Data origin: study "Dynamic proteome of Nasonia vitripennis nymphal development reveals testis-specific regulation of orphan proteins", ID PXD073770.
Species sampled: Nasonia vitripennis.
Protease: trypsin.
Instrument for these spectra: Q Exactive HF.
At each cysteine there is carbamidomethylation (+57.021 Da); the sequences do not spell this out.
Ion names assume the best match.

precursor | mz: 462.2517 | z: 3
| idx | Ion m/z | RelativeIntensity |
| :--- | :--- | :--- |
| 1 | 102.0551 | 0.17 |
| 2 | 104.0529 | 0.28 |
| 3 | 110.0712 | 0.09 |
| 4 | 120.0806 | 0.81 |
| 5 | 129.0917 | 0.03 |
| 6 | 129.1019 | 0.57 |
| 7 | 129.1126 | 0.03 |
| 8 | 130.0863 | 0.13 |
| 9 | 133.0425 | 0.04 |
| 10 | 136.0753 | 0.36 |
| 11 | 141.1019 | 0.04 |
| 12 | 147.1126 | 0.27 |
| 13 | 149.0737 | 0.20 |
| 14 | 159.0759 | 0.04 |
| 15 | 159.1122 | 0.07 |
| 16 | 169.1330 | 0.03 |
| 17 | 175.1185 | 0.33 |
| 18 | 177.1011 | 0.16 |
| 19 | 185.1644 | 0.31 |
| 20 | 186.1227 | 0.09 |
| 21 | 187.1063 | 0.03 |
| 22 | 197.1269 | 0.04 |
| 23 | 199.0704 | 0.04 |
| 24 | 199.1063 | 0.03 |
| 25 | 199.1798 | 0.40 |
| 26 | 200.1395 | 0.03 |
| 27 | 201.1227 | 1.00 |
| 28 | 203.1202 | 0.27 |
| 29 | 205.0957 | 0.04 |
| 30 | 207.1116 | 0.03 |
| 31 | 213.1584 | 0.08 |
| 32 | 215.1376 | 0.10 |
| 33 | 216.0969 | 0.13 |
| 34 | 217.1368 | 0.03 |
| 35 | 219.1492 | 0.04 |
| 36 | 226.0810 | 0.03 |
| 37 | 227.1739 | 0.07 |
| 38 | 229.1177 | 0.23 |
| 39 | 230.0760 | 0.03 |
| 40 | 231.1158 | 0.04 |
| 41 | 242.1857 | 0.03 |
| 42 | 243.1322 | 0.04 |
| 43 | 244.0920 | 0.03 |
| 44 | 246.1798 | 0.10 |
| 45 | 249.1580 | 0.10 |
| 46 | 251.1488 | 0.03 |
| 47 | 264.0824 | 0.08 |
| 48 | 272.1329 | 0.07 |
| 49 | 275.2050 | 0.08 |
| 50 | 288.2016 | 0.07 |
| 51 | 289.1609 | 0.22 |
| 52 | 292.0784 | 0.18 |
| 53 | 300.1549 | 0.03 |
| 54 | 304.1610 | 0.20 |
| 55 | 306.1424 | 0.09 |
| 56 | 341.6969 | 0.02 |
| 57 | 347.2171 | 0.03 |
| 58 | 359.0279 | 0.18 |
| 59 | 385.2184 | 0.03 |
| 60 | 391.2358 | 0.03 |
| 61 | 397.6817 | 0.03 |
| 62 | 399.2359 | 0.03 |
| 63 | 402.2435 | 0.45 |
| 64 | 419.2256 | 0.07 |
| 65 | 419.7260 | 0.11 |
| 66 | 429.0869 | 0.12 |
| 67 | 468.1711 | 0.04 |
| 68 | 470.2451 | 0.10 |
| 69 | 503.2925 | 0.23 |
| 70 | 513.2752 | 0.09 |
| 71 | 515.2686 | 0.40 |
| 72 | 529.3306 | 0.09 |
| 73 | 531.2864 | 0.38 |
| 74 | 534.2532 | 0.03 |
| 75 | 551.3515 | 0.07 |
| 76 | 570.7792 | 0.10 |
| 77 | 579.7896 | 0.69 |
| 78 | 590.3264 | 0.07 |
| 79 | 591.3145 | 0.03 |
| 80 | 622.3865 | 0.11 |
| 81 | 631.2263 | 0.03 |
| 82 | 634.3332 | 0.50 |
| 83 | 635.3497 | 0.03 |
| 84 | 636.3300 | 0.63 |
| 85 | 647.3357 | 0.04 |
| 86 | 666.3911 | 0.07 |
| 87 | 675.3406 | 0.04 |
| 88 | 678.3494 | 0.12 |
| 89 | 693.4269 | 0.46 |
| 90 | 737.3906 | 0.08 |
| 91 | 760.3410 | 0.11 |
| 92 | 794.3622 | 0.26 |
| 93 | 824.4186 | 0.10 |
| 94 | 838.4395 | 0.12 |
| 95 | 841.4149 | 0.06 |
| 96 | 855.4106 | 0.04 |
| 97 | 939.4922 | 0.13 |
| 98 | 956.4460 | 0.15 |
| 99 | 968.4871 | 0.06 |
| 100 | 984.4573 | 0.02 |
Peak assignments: {"175.1185": "y1 +R", "304.1610": "y2 +E", "534.2532": "y4 +TE", "760.3410": "y6 +PE", "515.2686": "y8++ +LR", "579.7896": "y9++ +E", "636.3300": "y10++ +L", "227.1739": "b2 +IL", "570.7792": "y9-H2O++", "199.1798": "a2", "399.2359": "int(ELR)", "102.0551": "Imm-E", "129.1126": "Imm-R"}
Top hit: ILELRPETEER
Estimated probability: 0.99
Modifications: none; Monoisotopic mass: 1383.7358 Da; Precursor mass error: -1.8 ppm; Share of listed intensity explained: 22%; Cleavages seen: 7 of 10
Another precursor seems to contribute: VIMVTGDHPITAK (3+), giving y1 147.1126, b2 213.1584, y5 529.3306, y6 666.3911, y8 838.4395, y9 939.4922